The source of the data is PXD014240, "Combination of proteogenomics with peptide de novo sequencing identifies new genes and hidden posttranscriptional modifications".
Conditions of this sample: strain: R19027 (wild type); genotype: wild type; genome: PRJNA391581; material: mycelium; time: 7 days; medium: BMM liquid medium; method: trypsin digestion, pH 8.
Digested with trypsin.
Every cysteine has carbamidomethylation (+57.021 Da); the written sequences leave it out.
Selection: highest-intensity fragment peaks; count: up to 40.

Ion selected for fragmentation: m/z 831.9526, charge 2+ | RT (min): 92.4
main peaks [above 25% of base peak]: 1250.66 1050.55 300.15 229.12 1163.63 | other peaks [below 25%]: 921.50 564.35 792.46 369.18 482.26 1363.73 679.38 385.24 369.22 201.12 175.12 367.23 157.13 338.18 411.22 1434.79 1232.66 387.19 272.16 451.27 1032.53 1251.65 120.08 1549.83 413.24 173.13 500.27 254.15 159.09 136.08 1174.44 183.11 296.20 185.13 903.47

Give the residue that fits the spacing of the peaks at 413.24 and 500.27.
The step is 87.03; serine (S) has residue mass 87.03 and matches it.

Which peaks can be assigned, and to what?
y1 = 175.12, y2 = 338.18, y3 = 451.27, y4 = 564.35, y5 = 679.38, y6 = 792.46, y7 = 921.50, y8 = 1050.55, y9 = 1163.63, y10 = 1250.66, y11 = 1363.73, y12 = 1434.79, b2 = 229.12, b3 = 300.15, b4 = 413.24, b5 = 500.27, y8-H2O = 1032.53, y10-H2O = 1232.66, b5-H2O = 482.26, a2 = 201.12, a3 = 272.16, a4 = 385.24, AI-CO internal = 157.13, AI internal = 185.13, DAIS internal = 387.19, imm. Y = 136.08

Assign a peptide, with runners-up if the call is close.
1. IDAISIEELDLLYR: 99%

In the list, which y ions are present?
y1, y2, y3, y4, y5, y6, y7, y8, y9, y10, y11 and y12.

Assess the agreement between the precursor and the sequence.
Since the calculated m/z is 831.9511, the error works out to +1.8 ppm.

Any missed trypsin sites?
Count: 0.